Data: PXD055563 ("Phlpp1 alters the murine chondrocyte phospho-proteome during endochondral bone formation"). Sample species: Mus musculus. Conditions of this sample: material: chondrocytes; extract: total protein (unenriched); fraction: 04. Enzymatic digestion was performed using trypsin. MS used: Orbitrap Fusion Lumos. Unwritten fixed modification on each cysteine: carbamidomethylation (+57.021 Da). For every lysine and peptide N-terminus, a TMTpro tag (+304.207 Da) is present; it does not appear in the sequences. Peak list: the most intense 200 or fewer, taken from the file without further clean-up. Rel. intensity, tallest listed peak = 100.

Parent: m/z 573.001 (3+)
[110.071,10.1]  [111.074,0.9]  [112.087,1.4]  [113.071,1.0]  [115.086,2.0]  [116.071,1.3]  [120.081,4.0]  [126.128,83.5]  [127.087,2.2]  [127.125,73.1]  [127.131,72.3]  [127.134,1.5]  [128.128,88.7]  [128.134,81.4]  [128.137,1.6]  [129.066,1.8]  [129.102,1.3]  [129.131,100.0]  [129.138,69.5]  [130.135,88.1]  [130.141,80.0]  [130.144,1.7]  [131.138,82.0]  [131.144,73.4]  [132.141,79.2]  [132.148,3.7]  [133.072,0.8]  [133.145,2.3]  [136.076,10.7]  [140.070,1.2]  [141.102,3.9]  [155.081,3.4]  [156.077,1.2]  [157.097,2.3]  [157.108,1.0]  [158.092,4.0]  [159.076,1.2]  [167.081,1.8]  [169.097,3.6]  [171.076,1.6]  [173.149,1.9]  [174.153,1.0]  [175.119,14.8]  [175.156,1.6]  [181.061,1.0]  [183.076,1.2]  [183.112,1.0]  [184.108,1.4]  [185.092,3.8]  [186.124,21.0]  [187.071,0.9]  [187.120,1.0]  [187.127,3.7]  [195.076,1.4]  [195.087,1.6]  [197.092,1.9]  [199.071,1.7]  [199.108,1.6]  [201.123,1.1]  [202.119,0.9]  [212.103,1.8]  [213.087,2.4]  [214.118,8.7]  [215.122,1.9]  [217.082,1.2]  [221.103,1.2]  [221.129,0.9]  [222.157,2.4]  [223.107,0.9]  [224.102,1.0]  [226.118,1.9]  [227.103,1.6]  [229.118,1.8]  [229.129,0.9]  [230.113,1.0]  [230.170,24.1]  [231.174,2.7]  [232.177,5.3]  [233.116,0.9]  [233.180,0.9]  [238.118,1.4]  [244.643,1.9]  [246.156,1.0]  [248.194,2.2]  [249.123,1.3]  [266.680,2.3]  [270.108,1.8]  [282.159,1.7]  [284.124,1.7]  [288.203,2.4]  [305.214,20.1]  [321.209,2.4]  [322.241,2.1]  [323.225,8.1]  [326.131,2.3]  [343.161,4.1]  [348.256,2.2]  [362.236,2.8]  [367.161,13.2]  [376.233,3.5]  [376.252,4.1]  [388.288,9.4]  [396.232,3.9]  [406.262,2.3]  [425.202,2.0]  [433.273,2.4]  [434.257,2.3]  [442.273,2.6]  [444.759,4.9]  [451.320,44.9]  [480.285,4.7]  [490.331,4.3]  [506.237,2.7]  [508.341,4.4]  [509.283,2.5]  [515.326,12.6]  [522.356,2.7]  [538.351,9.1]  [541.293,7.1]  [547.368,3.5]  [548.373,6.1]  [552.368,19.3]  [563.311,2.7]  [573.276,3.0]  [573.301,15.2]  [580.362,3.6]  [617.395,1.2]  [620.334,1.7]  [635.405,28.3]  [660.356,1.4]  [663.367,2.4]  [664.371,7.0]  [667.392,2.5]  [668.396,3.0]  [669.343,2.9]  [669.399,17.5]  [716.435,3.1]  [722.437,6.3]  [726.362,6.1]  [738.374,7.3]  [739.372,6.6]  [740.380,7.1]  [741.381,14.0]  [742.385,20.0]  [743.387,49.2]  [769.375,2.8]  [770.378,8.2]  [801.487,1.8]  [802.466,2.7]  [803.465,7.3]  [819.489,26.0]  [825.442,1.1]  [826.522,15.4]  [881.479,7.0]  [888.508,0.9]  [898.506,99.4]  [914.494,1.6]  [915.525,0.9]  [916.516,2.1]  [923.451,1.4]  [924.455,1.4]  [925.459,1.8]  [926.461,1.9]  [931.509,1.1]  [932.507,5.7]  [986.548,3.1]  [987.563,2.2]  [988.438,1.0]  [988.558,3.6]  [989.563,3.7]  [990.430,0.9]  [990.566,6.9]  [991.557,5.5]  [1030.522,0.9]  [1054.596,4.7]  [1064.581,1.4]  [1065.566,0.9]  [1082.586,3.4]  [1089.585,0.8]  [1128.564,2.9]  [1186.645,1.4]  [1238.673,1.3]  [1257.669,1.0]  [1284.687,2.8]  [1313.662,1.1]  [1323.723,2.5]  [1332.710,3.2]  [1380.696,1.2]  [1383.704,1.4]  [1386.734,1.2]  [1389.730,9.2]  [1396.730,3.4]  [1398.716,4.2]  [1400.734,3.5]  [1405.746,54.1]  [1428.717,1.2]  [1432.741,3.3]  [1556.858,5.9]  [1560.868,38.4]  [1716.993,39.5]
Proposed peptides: {"ARPGPDPSPSK": "99%"}
Modified residues: only the fixed ones | Chemical formula: C63[13C]14H127N17[15N]4O22 | Theoretical neutral mass: 1715.9816 Da | Explained intensity: 66% | Measured neutral mass: 1715.981 Da | Stretches of unproven order: P3-D6
Fragment annotation:
immonium R-NH3	112.087
reporter ion	126.128
reporter ion	127.125
reporter ion	127.131
reporter ion	127.134
reporter ion	128.128
reporter ion	128.134
reporter ion	128.137
reporter ion	129.131
reporter ion	129.138
reporter ion	130.135
reporter ion	130.141
reporter ion	130.144
reporter ion	131.138
reporter ion	131.144
reporter ion	132.141
reporter ion	132.148
reporter ion	133.145
b2++	266.680
int(GPD)	270.108
cleaved tag	305.214
a1+	348.256
int(PGPD)	367.161
b1+	376.252
y1+	451.320
b2-NH3+	515.326
y2+	538.351
y3-H2O+	617.395
y3+	635.405
b4-NH3+	669.399
y4+	722.437
y5-NH3+	802.466
y5+	819.489
b6-NH3+	881.479
b6+	898.506
a8+	1054.596
b8-H2O+	1064.581
b8-NH3+	1065.566
b8+	1082.586
y10-H2O+	1323.723
prec+	1716.993